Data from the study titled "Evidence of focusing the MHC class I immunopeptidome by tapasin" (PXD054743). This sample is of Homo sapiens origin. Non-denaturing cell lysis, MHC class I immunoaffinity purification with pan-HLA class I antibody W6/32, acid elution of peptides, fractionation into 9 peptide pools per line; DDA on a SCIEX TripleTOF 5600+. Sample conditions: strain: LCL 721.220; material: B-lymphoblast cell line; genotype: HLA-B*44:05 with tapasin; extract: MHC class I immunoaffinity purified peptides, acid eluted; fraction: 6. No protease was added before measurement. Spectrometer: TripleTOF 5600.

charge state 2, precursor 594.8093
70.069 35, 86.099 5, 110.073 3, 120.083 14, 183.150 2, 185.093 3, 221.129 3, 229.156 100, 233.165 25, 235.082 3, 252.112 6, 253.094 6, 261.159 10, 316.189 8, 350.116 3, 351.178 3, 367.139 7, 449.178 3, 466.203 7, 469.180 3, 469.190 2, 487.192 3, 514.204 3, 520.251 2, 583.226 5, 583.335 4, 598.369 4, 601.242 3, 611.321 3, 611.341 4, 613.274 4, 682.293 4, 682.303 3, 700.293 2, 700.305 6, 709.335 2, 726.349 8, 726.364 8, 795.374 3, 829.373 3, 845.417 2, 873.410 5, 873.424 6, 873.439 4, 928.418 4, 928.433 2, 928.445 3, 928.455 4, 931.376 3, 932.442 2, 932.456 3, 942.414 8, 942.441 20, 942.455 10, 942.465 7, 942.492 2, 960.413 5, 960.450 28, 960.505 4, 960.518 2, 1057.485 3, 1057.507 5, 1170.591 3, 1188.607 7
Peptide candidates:
- FLVNHDFSPL | 99%
Mods: none; Theoretical neutral mass: 1187.5975 Da; Mass error: +5.5 ppm; Share of listed intensity explained: 61%; Precursor neutral mass: 1187.604 Da
Ion assignments:
70.069 35 ?, 86.099 5 Imm-L/I, 110.073 3 Imm-H, 120.083 14 Imm-F, 183.150 2 ?, 185.093 3 internal-SP, 221.129 3 ?, 229.156 100 y2+, 233.165 25 a2+, 235.082 3 ?, 252.112 6 ?, 253.094 6 internal-HD, 261.159 10 b2+, 316.189 8 y3+, 350.116 3 ?, 351.178 3 internal-VNH, 367.139 7 ?, 449.178 3 ?, 466.203 7 internal-VNHD, 469.180 3 ?, 469.190 2 ?, 487.192 3 internal-HDFS, 514.204 3 internal-NHDF, 520.251 2 b9-H2O++, 583.226 5 ?, 583.335 4 a5+, 598.369 4 ?, 601.242 3 ?, 611.321 3 b5+, 611.341 4 ?, 613.274 4 ?, 682.293 4 ?, 682.303 3 ?, 700.293 2 ?, 700.305 6 ?, 709.335 2 b6-NH3+, 726.349 8 ?, 726.364 8 b6+, 795.374 3 ?, 829.373 3 y7+, 845.417 2 ?, 873.410 5 ?, 873.424 6 b7+, 873.439 4 ?, 928.418 4 ?, 928.433 2 ?, 928.445 3 ?, 928.455 4 y8+, 931.376 3 ?, 932.442 2 ?, 932.456 3 a8+, 942.414 8 ?, 942.441 20 b8-H2O+, 942.455 10 ?, 942.465 7 ?, 942.492 2 ?, 960.413 5 ?, 960.450 28 b8+, 960.505 4 ?, 960.518 2 ?, 1057.485 3 ?, 1057.507 5 b9+, 1170.591 3 ?, 1188.607 7 p+